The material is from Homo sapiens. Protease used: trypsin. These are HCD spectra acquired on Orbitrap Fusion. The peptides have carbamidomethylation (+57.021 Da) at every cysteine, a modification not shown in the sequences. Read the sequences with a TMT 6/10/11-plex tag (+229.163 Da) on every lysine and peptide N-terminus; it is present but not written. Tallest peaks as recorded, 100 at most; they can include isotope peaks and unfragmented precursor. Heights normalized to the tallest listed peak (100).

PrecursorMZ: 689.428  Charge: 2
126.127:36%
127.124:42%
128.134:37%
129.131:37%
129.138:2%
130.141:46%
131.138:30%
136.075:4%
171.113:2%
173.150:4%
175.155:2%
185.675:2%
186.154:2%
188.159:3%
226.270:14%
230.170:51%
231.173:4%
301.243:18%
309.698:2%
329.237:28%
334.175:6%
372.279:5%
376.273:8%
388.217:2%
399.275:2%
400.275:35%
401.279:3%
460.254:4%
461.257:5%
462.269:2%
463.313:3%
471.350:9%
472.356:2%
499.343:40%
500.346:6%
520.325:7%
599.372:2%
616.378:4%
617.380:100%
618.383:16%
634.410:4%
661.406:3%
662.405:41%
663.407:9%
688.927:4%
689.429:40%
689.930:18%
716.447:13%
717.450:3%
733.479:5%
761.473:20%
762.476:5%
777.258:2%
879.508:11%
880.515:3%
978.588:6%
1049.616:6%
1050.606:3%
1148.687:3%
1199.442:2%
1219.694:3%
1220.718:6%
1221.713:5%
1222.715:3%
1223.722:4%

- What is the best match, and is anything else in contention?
  VAVYVPGSK
Assignment confidence: confident, 99%

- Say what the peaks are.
  617.380 y4, 230.170 tag ion, 130.141 reporter, 127.124 reporter, 662.405 b4, 499.343 b3, 689.429 precursor^2, 128.134 reporter, 129.131 reporter, 126.127 reporter, 400.275 b2, 131.138 reporter, 329.237 b1, 761.473 b5, 689.930 precursor^2 isotope, 301.243 a1, 618.383 y4 isotope, 716.447 y5, 879.508 y6, 663.407 b4 isotope, 471.350 a3, 376.273 y1, 520.325 y3, 1049.616 y8, 500.346 b3 isotope, 978.588 y7, 334.175 int(AVY), 372.279 a2, 762.476 b5 isotope, 733.479 a5, 634.410 a4, 136.075 immonium Y, 231.173 tag ion isotope, 880.515 y6 isotope, 401.279 b2 isotope, 717.450 y5 isotope, 599.372 y4-H2O, 171.113 int(AV), 472.356 a3 isotope, 129.138 reporter

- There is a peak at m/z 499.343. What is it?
  The ion at m/z 499.343 is b3, corresponding to the first 3 residues (VAV), charge 1+.

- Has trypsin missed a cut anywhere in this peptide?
  None.